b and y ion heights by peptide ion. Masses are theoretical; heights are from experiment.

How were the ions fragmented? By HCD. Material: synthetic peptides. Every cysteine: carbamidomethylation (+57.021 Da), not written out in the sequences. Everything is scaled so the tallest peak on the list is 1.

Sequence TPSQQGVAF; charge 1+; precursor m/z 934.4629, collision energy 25
698.347 / 1.000 [b7]
769.384 / 0.620 [b8]
542.257 / 0.450 [b5]
599.278 / 0.210 [b6]
414.198 / 0.180 [b4]
521.272 / 0.160 [y5]
833.415 / 0.090 [y8]
649.330 / 0.080 [y6]
736.362 / 0.070 [y7]
199.108 / 0.050 [b2]

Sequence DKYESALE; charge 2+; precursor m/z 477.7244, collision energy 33
148.060 / 1.000 [y1]
261.145 / 0.290 [y2]
694.304 / 0.290 [b6]
244.129 / 0.080 [b2]
536.235 / 0.080 [b4]
407.193 / 0.060 [b3]
623.267 / 0.060 [b5]
807.388 / 0.050 [b7]

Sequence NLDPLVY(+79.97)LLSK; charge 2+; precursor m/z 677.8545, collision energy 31
1012.548 / 1.000 [y8]
228.134 / 0.510 [b2]
1127.575 / 0.460 [y9]
506.778 / 0.420 [y8²⁺]
343.161 / 0.280 [b3]
802.411 / 0.280 [y6]
703.343 / 0.230 [y5]
147.113 / 0.190 [y1]
915.495 / 0.140 [y7]
234.145 / 0.050 [y2]
564.291 / 0.030 [y9²⁺]

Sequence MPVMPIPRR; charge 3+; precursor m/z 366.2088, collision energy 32
385.229 / 1.000 [y6²⁺]
319.708 / 0.930 [y5²⁺]
483.289 / 0.610 [y8²⁺]
638.410 / 0.590 [y5]
434.763 / 0.560 [y7²⁺]
175.119 / 0.530 [y1]
428.273 / 0.280 [y3]
769.450 / 0.180 [y6]
328.169 / 0.130 [b3]
214.640 / 0.070 [y3²⁺]
541.357 / 0.050 [y4]
868.519 / 0.050 [y7]
229.101 / 0.040 [b2]
271.182 / 0.020 [y4²⁺]

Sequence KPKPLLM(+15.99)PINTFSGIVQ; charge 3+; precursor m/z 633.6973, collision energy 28
147.076 / 1.000 [y1]
827.473 / 0.820 [b15²⁺]
770.931 / 0.680 [b14²⁺]
246.145 / 0.600 [y2]
877.008 / 0.410 [b16²⁺]
625.370 / 0.090 [b11²⁺]
698.905 / 0.090 [b12²⁺]
742.421 / 0.080 [b13²⁺]
226.155 / 0.050 [b2]
824.506 / 0.050 [b7]
412.757 / 0.030 [b7²⁺]
517.825 / 0.030 [b9²⁺]
574.847 / 0.020 [b10²⁺]
677.471 / 0.010 [b6]
1034.643 / 0.010 [b9]

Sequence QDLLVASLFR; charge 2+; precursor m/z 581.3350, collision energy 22
593.341 / 1.000 [y5]
692.409 / 0.722 [y6]
357.177 / 0.333 [b3]
805.493 / 0.296 [y7]
522.303 / 0.278 [y4]
244.093 / 0.222 [b2]
470.261 / 0.222 [b4]
918.577 / 0.167 [y8]
569.329 / 0.130 [b5]
322.187 / 0.074 [y2]
435.271 / 0.074 [y3]
175.119 / 0.037 [y1]
640.366 / 0.037 [b6]
1033.604 / 0.037 [y9]
403.250 / 0.019 [y7²⁺]

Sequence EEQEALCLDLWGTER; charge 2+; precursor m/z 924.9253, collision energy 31
1149.536 / 1.000 [y9]
1262.620 / 0.660 [y10]
1333.657 / 0.500 [y11]
761.394 / 0.430 [y6]
876.421 / 0.430 [y7]
989.505 / 0.370 [y8]
648.310 / 0.270 [y5]
462.231 / 0.260 [y4]
1462.699 / 0.260 [y12]
175.119 / 0.210 [y1]
387.151 / 0.100 [b3]
587.231 / 0.090 [b5]
304.162 / 0.070 [y2]
860.345 / 0.070 [b7]
259.092 / 0.060 [b2]
405.209 / 0.050 [y3]

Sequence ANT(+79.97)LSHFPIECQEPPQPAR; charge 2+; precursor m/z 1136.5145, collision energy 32
1421.684 / 1.000 [y12]
665.373 / 0.750 [y6]
853.409 / 0.240 [y14²⁺]
1568.753 / 0.220 [y13]
896.925 / 0.210 [y15²⁺]
851.345 / 0.190 [b7]
343.209 / 0.140 [y3]
1082.505 / 0.140 [y9]
953.467 / 0.120 [y16²⁺]
1211.547 / 0.100 [y10]
704.276 / 0.080 [b6]
1061.482 / 0.080 [b9]
1324.631 / 0.080 [y11]
568.320 / 0.070 [y5]
784.880 / 0.070 [y13²⁺]
175.119 / 0.060 [y1]
922.474 / 0.050 [y8]
794.416 / 0.040 [y7]

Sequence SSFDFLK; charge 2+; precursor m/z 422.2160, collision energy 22
669.361 / 1.000 [y5]
175.071 / 0.410 [b2]
756.393 / 0.230 [y6]
522.292 / 0.210 [y4]
335.184 / 0.090 [y5²⁺]
378.700 / 0.080 [y6²⁺]
147.113 / 0.070 [y1]
407.265 / 0.070 [y3]
260.197 / 0.030 [y2]
437.167 / 0.020 [b4]
584.235 / 0.010 [b5]